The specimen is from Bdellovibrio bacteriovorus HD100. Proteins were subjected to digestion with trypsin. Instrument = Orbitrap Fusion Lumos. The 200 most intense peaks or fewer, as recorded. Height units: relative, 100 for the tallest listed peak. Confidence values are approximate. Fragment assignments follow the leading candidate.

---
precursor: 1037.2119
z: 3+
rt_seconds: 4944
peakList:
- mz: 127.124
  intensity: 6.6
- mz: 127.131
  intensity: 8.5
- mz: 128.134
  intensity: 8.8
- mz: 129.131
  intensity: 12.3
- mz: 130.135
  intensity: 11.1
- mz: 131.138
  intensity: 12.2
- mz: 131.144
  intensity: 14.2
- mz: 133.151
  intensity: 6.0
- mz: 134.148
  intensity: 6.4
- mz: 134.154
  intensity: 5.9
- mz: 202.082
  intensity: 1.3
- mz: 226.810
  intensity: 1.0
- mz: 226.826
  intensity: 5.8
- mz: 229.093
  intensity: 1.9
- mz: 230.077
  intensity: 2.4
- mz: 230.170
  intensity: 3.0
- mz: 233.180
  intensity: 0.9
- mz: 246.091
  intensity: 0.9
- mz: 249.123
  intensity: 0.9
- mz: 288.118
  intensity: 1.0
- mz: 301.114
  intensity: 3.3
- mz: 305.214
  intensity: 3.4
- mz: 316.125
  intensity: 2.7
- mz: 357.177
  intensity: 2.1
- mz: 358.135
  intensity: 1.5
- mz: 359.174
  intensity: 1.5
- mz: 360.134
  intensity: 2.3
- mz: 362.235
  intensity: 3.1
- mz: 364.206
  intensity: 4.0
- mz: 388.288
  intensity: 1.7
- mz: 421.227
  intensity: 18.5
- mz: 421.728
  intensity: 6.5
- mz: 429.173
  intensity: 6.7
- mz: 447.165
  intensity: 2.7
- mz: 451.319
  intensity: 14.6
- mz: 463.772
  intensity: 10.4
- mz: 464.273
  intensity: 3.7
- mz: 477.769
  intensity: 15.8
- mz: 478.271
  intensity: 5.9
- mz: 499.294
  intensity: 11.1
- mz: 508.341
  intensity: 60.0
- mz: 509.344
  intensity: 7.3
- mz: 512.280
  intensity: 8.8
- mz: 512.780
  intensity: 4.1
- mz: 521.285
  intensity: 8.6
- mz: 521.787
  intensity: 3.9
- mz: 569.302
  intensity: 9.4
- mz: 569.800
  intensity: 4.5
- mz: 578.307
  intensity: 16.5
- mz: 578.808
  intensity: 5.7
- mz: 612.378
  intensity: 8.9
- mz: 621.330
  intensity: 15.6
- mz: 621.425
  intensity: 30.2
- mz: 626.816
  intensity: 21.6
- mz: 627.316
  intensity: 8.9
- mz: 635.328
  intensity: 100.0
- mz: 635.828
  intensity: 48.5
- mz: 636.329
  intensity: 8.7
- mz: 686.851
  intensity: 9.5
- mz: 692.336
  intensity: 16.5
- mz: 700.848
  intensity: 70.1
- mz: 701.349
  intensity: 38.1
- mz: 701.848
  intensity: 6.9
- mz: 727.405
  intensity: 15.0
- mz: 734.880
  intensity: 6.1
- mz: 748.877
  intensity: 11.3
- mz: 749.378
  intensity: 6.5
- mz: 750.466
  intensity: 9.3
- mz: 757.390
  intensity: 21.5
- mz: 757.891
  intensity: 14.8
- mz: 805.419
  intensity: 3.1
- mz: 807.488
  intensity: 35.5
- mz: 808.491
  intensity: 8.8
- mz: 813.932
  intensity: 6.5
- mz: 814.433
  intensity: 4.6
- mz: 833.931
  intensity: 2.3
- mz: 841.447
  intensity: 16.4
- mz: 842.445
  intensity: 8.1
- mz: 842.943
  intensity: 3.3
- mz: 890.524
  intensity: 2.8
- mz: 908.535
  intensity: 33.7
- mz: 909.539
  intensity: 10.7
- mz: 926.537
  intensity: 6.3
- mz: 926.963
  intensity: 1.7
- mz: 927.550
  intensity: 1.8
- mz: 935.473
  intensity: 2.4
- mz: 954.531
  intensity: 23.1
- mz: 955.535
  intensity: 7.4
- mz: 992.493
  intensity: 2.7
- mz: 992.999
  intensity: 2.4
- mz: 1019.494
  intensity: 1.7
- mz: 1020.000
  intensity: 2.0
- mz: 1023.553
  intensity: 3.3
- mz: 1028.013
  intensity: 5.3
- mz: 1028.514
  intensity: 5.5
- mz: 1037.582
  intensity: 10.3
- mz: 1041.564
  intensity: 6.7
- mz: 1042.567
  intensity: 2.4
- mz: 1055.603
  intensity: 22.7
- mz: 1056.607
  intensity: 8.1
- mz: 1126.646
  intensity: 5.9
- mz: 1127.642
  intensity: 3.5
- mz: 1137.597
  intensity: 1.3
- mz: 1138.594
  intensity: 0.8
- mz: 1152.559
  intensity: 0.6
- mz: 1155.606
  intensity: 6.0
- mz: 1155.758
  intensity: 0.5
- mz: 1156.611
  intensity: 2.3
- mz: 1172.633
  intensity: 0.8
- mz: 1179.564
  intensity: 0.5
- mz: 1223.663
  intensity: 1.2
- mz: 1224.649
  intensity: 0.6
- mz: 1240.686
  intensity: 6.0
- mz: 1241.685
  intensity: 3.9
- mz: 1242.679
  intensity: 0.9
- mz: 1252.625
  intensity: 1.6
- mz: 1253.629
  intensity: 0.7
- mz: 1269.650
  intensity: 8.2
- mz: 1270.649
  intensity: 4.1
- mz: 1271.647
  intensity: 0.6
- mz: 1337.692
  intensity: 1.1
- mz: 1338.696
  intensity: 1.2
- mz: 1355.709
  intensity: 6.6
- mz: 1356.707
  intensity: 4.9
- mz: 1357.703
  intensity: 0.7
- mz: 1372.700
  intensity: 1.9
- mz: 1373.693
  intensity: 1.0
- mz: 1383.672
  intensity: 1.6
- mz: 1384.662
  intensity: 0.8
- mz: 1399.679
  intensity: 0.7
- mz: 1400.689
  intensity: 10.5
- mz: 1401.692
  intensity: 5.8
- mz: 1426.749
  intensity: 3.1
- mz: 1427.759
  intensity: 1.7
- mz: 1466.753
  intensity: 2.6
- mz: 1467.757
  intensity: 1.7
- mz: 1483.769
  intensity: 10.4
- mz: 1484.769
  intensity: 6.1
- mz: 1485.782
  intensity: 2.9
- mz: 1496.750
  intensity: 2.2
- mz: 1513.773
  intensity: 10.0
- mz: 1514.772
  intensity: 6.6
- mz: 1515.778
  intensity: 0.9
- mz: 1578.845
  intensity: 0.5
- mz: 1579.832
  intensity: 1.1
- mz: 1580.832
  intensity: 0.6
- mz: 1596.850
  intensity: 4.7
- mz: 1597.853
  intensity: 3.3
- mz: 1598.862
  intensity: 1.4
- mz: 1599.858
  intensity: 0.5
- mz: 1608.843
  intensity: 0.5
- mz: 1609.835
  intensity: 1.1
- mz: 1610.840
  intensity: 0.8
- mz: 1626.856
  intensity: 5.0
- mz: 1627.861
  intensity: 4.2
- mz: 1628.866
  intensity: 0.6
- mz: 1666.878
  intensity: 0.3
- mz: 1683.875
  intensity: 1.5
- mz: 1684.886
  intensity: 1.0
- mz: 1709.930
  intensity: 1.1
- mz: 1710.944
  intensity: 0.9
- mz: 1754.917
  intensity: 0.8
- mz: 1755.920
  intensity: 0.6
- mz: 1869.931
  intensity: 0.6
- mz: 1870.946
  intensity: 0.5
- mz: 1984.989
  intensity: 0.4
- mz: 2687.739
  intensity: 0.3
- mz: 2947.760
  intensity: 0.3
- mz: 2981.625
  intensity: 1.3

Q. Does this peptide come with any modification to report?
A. Yes, as follows: a TMTpro tag on the N-terminus and a TMTpro tag on K24.

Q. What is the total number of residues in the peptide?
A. Length: 24 residues.

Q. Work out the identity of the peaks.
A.
m/z 127.124: tag reporter
m/z 127.131: tag reporter
m/z 128.134: tag reporter
m/z 129.131: tag reporter
m/z 130.135: tag reporter
m/z 131.138: tag reporter
m/z 131.144: tag reporter
m/z 133.151: tag reporter
m/z 134.148: tag reporter
m/z 134.154: tag reporter
m/z 202.082: internal-SN
m/z 229.093: internal-NN
m/z 230.077: internal-DN
m/z 246.091: internal-NM
m/z 249.123: internal-FT
m/z 288.118: internal-TGE
m/z 301.114: internal-ADN
m/z 305.214: tag ion
m/z 316.125: internal-SNN
m/z 357.177: internal-LGAD
m/z 358.135: internal-GADN
m/z 359.174: internal-NML
m/z 360.134: internal-NNM
m/z 362.235: b1+
m/z 364.206: b4++
m/z 421.227: b5++
m/z 421.728: b5++ isotope
m/z 447.165: internal-SNNM
m/z 451.319: y1+
m/z 477.769: b6++
m/z 478.271: b6++ isotope
m/z 499.294: b2+
m/z 508.341: y2+
m/z 509.344: y2+ isotope
m/z 512.280: b7-H2O++
m/z 512.780: b7-H2O++ isotope
m/z 521.285: b7++
m/z 521.787: b7++ isotope
m/z 569.302: b8-H2O++
m/z 569.800: b8-H2O++ isotope
m/z 578.307: b8++
m/z 578.808: b8++ isotope
m/z 612.378: b3+
m/z 621.425: y3+
m/z 626.816: b9-NH3++
m/z 627.316: b9-NH3++ isotope
m/z 635.328: b9++
m/z 635.828: b9++ isotope
m/z 636.329: b9++ 2nd isotope
m/z 692.336: b10-NH3++
m/z 700.848: b10++
m/z 701.349: b10++ isotope
m/z 701.848: b10++ 2nd isotope
m/z 727.405: b4+
m/z 748.877: b11-NH3++
m/z 749.378: b11-NH3++ isotope
m/z 750.466: y4+
m/z 757.390: b11++
m/z 757.891: b11++ isotope
m/z 805.419: b12-NH3++
m/z 807.488: y5+
m/z 808.491: y5+ isotope
m/z 813.932: b12++
m/z 814.433: b12++ isotope
m/z 833.931: b13-NH3++
m/z 841.447: b5+
m/z 842.445: b5+ isotope
m/z 890.524: y6-H2O+
m/z 908.535: y6+
m/z 909.539: y6+ isotope
m/z 926.537: a6+
m/z 926.963: b15-NH3++
m/z 935.473: b15++
m/z 954.531: b6+
m/z 955.535: b6+ isotope
m/z 992.493: b16++
m/z 992.999: b16++ isotope
m/z 1019.494: b17-NH3++
m/z 1020.000: b17-NH3++ isotope
m/z 1023.553: b7-H2O+
m/z 1028.013: b17++
m/z 1028.514: b17++ isotope
m/z 1041.564: b7+
m/z 1042.567: b7+ isotope
m/z 1055.603: y7+
m/z 1056.607: y7+ isotope
m/z 1126.646: y8+
m/z 1127.642: y8+ isotope
m/z 1137.597: b8-H2O+
m/z 1138.594: b8-H2O+ isotope
m/z 1155.606: b8+
m/z 1156.611: b8+ isotope
m/z 1223.663: y9-NH3+
m/z 1240.686: y9+
m/z 1241.685: y9+ isotope
m/z 1242.679: y9+ 2nd isotope
m/z 1252.625: b9-NH3+
m/z 1253.629: b9-NH3+ isotope
m/z 1269.650: b9+
m/z 1270.649: b9+ isotope
m/z 1271.647: b9+ 2nd isotope
m/z 1337.692: y10-H2O+
m/z 1338.696: y10-NH3+
m/z 1355.709: y10+
m/z 1356.707: y10+ isotope
m/z 1357.703: y10+ 2nd isotope
m/z 1372.700: a10+
m/z 1373.693: a10+ isotope
m/z 1383.672: b10-NH3+
m/z 1400.689: b10+
m/z 1401.692: b10+ isotope
m/z 1426.749: y11+
m/z 1427.759: y11+ isotope
m/z 1466.753: y12-NH3+
m/z 1467.757: y12-NH3+ isotope
m/z 1483.769: y12+
m/z 1484.769: y12+ isotope
m/z 1485.782: a11+
m/z 1496.750: b11-NH3+
m/z 1513.773: b11+
m/z 1514.772: b11+ isotope
m/z 1515.778: b11+ 2nd isotope
m/z 1578.845: y13-H2O+
m/z 1579.832: y13-NH3+
m/z 1580.832: y13-NH3+ isotope
m/z 1596.850: y13+
m/z 1597.853: y13+ isotope
m/z 1598.862: a12+
m/z 1599.858: a12+ isotope
m/z 1608.843: b12-H2O+
m/z 1609.835: b12-NH3+
m/z 1610.840: b12-NH3+ isotope
m/z 1626.856: b12+
m/z 1627.861: b12+ isotope
m/z 1628.866: b12+ 2nd isotope
m/z 1683.875: b13+
m/z 1684.886: b13+ isotope
m/z 1709.930: y14+
m/z 1710.944: y14+ isotope
m/z 1754.917: b14+
m/z 1755.920: b14+ isotope
m/z 1869.931: b15+
m/z 1870.946: b15+ isotope

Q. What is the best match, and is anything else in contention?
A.
#1 [TMTpro]-GHLDNISNNMLLGADNAFTGEIGK[TMTpro], probability 0.99

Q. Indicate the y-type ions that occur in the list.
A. y1, y2, y3, y4, y5, y6, y7, y8, y9, y10, y11, y12, y13 and y14.